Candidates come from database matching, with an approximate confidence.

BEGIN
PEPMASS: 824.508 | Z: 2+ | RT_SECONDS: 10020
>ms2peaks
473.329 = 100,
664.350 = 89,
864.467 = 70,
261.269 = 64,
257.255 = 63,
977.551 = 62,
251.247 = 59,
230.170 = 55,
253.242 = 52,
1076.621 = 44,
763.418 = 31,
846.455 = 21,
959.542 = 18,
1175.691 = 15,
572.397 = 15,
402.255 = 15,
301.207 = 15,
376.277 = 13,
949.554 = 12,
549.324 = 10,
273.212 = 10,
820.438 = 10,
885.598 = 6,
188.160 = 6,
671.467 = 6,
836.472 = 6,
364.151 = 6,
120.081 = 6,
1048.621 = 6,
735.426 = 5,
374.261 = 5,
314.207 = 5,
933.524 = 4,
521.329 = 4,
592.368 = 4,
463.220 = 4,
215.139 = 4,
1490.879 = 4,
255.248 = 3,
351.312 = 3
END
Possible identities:
  [TMT6plex]-ATFDVTLVVPK[TMT6plex] [firm, 99%]
Formula: C72[13C]8H132N14[15N]2O20 | Theoretical neutral mass: 1647.0013 Da | Intensity explained: 71% | Cleavages seen: 10 of 10 | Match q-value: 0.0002 | Protein: Aminopeptidase (MGAL_10B019629, A0A8B6D196) | Residues: 225-235 | Organism: Mytilus galloprovincialis | Precursor neutral mass: 1647.001 Da
Matched peaks:
F immonium	120.081
int(TL)	215.139
cleaved tag	230.170
a_1	273.212
b_1	301.207
int(VTL)	314.207
int(TFD)	364.151
a_2	374.261
y_1	376.277
b_2	402.255
int(TFDV)	463.220
y_2	473.329
a_3	521.329
b_3	549.324
y_3	572.397
b_4	664.350
y_4	671.467
a_5	735.426
b_5	763.418
a_6	836.472
b_6-18	846.455
b_6	864.467
y_6	885.598
a_7	949.554
b_7-18	959.542
b_7	977.551
a_8	1048.621
b_8	1076.621
b_9	1175.691

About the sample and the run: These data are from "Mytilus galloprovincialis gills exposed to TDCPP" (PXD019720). Taxonomy: Mytilus galloprovincialis. Proteins were subjected to digestion with trypsin. Instrument used: LTQ Orbitrap Elite.